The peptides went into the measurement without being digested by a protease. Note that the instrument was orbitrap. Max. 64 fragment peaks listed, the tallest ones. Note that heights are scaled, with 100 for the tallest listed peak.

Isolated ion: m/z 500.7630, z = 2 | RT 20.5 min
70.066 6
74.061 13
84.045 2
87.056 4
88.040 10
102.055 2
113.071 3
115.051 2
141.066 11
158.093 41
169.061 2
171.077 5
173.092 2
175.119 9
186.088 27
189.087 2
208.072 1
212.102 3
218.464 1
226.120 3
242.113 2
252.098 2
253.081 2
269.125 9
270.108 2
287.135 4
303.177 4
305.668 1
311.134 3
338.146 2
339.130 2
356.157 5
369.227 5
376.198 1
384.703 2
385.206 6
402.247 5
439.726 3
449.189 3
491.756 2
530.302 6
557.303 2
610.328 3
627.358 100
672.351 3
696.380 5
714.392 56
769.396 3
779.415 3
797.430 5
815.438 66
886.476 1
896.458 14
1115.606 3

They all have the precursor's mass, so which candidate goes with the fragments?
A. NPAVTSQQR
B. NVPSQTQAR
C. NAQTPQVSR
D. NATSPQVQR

Candidate D. Matched fragment ions of the b and y series: 4 for A, 2 for B, 4 for C and 10 for D.

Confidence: 0.99
Annotated peaks:
| m/z | ion |
|---|---|
| 70.066 | Imm-P |
| 74.061 | Imm-T |
| 84.045 | Imm-Q-17 |
| 87.056 | a1 |
| 158.093 | a2 |
| 169.061 | b2-17 |
| 171.077 | TS-18 internal |
| 173.092 | AT internal |
| 175.119 | y1 |
| 186.088 | b2 |
| 189.087 | TS internal |
| 226.120 | PQ internal |
| 269.125 | b3-18 |
| 270.108 | b3-17 |
| 287.135 | b3 |
| 303.177 | y2 |
| 305.668 | y5-17^2 |
| 356.157 | b4-18 |
| 402.247 | y3 |
| 491.756 | precursor-18^2 |
| 530.302 | y4 |
| 610.328 | y5-17 |
| 627.358 | y5 |
| 696.380 | y6-18 |
| 714.392 | y6 |
| 797.430 | y7-18 |
| 815.438 | y7 |
| 886.476 | y8 |